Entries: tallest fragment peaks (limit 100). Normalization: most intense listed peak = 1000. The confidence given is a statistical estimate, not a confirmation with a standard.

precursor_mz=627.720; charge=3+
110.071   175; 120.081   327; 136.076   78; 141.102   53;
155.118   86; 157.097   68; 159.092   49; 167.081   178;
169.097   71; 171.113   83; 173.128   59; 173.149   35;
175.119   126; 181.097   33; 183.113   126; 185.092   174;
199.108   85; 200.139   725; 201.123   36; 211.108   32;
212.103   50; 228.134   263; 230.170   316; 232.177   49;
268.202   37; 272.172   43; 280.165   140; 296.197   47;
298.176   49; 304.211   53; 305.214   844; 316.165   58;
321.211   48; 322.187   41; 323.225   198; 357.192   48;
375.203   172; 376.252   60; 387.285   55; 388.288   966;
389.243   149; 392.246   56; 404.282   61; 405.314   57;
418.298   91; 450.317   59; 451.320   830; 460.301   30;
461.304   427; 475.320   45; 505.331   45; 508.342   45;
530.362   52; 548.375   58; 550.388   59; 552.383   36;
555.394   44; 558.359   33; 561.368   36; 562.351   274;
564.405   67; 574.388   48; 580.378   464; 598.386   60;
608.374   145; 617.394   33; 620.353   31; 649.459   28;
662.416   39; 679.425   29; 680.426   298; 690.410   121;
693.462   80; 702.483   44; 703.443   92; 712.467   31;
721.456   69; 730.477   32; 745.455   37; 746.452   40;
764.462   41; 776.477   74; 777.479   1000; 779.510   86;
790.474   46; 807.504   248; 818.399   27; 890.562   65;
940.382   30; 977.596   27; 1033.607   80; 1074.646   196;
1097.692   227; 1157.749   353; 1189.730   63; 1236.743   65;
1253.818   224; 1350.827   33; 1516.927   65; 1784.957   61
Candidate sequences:
  NLFK[TMTpro]PSLPTQK[TMTpro] (99%)
Modifications: a TMTpro tag on K4 and a TMTpro tag on K11; Elemental formula: C75[13C]14H147N17[15N]4O22; Theoretical neutral mass: 1880.1381 Da; Intensity explained: 45%; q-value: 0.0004; Measured neutral mass: 1880.138 Da; Order not fixed by the main ion series: N1-L2, T9-Q10
Assigned peaks:
451.320 → y1
680.426 → y3
777.479 → y4
389.243 → y4^2
890.562 → y5
977.596 → y6
1074.646 → y7
228.134 → b2
375.203 → b3
807.504 → b4
561.368 → y2-H2O
562.351 → y2-NH3
662.416 → y3-H2O
211.108 → b2-NH3
357.192 → b3-H2O
790.474 → b4-NH3
200.139 → a2
779.510 → a4
280.165 → internal PSL-H2O
298.176 → internal PSL
617.394 → internal K[TMTpro]PS
693.462 → internal LFK[TMTpro]
730.477 → internal K[TMTpro]PSL
764.462 → internal FK[TMTpro]PS
120.081 → imm(F)
305.214 → cleaved tag

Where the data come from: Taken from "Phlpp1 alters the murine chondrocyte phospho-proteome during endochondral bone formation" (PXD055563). Sample from Mus musculus. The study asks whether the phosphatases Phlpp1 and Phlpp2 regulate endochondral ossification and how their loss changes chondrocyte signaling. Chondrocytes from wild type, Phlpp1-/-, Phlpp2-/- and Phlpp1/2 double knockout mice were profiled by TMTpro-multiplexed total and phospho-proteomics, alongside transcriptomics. The sample: material: chondrocytes; extract: total protein (unenriched); fraction: 06. The digestion used trypsin. Instrument | Orbitrap Fusion Lumos.